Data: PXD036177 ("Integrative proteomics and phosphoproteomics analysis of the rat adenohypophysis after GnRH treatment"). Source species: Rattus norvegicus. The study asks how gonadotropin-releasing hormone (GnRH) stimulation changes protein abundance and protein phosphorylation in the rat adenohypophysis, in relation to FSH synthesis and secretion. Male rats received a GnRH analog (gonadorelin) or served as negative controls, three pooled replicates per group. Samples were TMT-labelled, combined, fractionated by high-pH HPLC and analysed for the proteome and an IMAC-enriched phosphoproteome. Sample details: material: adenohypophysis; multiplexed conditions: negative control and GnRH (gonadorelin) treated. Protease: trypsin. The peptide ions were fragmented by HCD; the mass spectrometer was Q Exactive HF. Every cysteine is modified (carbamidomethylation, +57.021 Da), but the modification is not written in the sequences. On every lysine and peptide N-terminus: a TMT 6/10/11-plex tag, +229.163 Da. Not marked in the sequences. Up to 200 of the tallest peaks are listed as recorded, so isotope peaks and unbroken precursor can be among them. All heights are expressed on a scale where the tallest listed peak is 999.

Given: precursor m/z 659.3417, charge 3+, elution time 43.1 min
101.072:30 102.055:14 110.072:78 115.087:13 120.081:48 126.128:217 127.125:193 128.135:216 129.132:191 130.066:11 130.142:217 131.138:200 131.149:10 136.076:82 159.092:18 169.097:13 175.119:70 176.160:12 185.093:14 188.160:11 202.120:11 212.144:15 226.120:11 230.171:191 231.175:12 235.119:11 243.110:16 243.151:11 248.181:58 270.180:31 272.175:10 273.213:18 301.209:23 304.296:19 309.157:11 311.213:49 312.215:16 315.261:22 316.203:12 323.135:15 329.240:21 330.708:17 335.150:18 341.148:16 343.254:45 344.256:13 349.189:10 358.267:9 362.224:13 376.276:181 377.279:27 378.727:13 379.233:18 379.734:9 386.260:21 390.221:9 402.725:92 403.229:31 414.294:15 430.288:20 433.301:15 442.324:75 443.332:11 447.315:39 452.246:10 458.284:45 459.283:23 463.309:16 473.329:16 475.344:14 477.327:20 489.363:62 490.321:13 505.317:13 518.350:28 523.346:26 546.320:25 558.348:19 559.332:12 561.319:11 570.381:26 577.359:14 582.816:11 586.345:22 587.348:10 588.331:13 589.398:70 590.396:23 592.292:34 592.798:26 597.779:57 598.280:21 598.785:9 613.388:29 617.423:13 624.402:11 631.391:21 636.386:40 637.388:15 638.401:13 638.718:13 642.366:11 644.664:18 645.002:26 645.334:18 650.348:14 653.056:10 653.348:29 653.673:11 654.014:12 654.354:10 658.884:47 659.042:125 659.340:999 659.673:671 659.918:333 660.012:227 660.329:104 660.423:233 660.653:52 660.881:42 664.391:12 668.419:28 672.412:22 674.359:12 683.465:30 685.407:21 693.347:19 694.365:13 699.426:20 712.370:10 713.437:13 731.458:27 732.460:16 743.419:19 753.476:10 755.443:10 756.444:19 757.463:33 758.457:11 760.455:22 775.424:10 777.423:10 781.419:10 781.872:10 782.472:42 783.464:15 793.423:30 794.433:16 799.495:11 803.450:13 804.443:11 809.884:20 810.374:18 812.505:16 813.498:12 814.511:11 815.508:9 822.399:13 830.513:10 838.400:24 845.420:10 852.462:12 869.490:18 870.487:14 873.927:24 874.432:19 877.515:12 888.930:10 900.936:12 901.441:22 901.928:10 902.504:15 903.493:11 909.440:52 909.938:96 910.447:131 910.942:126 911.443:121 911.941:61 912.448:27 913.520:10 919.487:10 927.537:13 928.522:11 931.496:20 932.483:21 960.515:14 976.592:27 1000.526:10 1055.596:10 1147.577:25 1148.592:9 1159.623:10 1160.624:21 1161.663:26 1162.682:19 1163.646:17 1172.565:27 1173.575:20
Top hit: ALYSEYTDGTFTK, carrying a sodium ion in place of a proton (+21.982 Da) at an undetermined site
Probability: 0.45
Competing matches: something else, 0.55
Observed mass: 1975.003 Da
Assignments: 102.055 [imm E]; 120.081 [imm F]; 126.128 [reporter]; 127.125 [reporter]; 128.135 [reporter]; 129.132 [reporter]; 130.142 [reporter]; 131.138 [reporter]; 131.149 [reporter]; 136.076 [imm Y]; 230.171 [cleaved tag]; 231.175 [cleaved tag M+1]; 273.213 [a1]; 301.209 [b1]; 358.267 [y1-H2O]; 376.276 [y1]; 377.279 [y1 M+1]; 414.294 [b2]; 477.327 [y2]; 577.359 [b3]; 592.292 [y8^2]; 592.798 [y8^2 M+1]; 624.402 [y3]; 653.348 [parent-H2O^3]; 653.673 [parent-NH3^3]; 654.014 [parent-NH3^3 M+1]; 654.354 [parent-NH3^3 M+2]; 659.340 [parent^3]; 659.673 [parent^3 M+1]; 660.012 [parent^3 M+2]; 664.391 [b4]; 775.424 [b5-H2O]; 781.872 [y11^2]; 782.472 [y5]; 793.423 [b5]; 794.433 [b5 M+1]; 838.400 [y12^2]; 919.487 [y6]